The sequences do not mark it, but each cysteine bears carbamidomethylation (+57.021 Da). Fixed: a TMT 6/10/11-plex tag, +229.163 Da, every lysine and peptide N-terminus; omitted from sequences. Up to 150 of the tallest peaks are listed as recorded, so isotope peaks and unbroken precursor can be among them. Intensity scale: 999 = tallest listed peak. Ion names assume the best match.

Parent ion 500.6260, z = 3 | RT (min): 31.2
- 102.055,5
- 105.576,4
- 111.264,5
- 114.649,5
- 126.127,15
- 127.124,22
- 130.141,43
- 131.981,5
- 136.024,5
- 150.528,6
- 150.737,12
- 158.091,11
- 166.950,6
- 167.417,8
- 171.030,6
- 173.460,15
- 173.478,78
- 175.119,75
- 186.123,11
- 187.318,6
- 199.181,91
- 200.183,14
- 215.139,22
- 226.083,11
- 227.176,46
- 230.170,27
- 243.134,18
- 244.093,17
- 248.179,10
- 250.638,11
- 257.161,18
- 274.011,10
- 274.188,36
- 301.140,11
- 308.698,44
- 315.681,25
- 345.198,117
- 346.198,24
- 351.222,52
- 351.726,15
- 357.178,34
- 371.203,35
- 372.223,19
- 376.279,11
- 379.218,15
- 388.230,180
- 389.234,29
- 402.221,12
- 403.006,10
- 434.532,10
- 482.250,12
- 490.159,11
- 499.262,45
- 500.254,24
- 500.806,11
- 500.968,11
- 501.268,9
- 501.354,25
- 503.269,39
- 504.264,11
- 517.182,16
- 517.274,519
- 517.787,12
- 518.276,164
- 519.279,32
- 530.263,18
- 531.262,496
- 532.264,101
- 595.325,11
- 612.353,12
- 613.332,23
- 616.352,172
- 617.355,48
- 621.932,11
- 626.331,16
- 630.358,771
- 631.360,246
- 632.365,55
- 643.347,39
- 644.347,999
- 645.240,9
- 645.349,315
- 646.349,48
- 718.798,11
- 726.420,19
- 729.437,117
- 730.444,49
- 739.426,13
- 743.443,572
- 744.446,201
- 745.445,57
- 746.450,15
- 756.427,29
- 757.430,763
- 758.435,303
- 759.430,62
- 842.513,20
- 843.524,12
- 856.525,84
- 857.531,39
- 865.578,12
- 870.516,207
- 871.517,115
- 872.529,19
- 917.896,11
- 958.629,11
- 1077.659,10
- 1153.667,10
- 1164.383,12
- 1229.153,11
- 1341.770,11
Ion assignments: 102.055 immonium E, 126.127 reporter, 127.124 reporter, 130.141 reporter, 158.091 y1-NH3, 175.119 y1, 199.181 int(LL-CO), 200.183 int(LL-CO) isotope, 215.139 int(EL-CO), 226.083 int(EN-H2O), 227.176 int(LL), 230.170 intact tag, 243.134 int(EL), 244.093 int(EN), 257.161 y2-NH3, 274.188 y2, 315.681 y5^2, 345.198 b1, 346.198 b1 isotope, 357.178 int(LEN), 371.203 y3-NH3, 372.223 y6^2, 388.230 y3, 389.234 y3 isotope, 402.221 b2, 499.262 y4-H2O, 503.269 a3, 517.274 y4, 518.276 y4 isotope, 519.279 y4 2nd isotope, 531.262 b3, 532.264 b3 isotope, 612.353 y5-H2O, 613.332 y5-NH3, 616.352 a4, 617.355 a4 isotope, 626.331 b4-H2O, 630.358 y5, 631.360 y5 isotope, 632.365 y5 2nd isotope, 644.347 b4, 645.349 b4 isotope, 646.349 b4 2nd isotope, 726.420 y6-NH3, 729.437 a5, 730.444 a5 isotope, 739.426 b5-H2O, 743.443 y6, 744.446 y6 isotope, 745.445 y6 2nd isotope, 746.450 y6 3rd isotope, 757.430 b5, 758.435 b5 isotope, 856.525 y7, 857.531 y7 isotope, 870.516 b6, 871.517 b6 isotope
Best hit: N[Deamidated]GELLLLENVR
Chance of being right: 0.99
Formula: C63[13C]4H115N16[15N]O21 | Theoretical neutral mass: 1498.8558 Da | Precursor mass error: +0.2 ppm | Bond coverage: 10 of 10 | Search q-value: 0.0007 | Organism: Chlamydomonas reinhardtii | Precursor neutral mass: 1498.856 Da | Order not fixed by the main ion series: none

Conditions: This sample is of Chlamydomonas reinhardtii origin. Proteins were digested with trypsin. Acquisition: HCD on Orbitrap Fusion.